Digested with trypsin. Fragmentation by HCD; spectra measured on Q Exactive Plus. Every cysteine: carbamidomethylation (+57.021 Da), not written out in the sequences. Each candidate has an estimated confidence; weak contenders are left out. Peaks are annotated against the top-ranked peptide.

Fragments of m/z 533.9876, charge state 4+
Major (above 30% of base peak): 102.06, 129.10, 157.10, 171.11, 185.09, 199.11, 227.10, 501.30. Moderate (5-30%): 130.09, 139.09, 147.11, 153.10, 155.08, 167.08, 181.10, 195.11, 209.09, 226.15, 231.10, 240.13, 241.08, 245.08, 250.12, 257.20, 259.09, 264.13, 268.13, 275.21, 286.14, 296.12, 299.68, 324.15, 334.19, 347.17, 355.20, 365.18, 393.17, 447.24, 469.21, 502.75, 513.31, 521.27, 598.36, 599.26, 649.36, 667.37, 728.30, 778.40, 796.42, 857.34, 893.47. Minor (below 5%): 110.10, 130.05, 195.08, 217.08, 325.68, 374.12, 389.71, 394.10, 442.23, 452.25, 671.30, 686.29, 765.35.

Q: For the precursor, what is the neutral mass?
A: Using (m/z − 1.00728) × 4, the mass is 2131.921 Da.

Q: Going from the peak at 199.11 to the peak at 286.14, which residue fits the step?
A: The interval measures 87.03 and matches serine (S), residue mass 87.03.

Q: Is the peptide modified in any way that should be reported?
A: Yes (phosphorylation on S13).

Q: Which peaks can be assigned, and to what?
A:
147.11  y1+ +K
275.21  y2+ +K
501.30  y4+ +PE
598.36  y5+ +P
299.68  y5++
765.35  y6+ +S[+79.9663]
199.11  b2+ +TP
286.14  b3+ +S
129.10  y1-H2O+
130.09  y1-NH3+
257.20  y2-H2O+
667.37  y6-H3PO4+
334.19  y6-H3PO4++
796.42  y7-H3PO4+
893.47  y8-H3PO4+
447.24  y8-H3PO4++
181.10  b2-H2O+
268.13  b3-H2O+
365.18  b4-H2O+
171.11  a2+
324.15  int(PPE)
355.20  int(PKE)
374.12  int(EED)
394.10  int(PES[+79.9663])
442.23  int(SPKE)
452.25  int(PPEK)
599.26  int(PKEED)
728.30  int(PKEEDE)
102.06  immonium E

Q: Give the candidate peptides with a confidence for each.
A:
1) TPSPKEEDEEPES[+79.9663]PPEKK (almost certain, 99%)

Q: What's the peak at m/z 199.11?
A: The peak at m/z 199.11 is assigned to b2+, which represents the first 2 residues (TP), charge 1+.

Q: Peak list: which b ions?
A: b2 and b3.

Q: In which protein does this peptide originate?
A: Nuclear ubiquitous casein and cyclin-dependent kinase substrate 1 (NUCKS1, Q9H1E3), residues 202 to 219.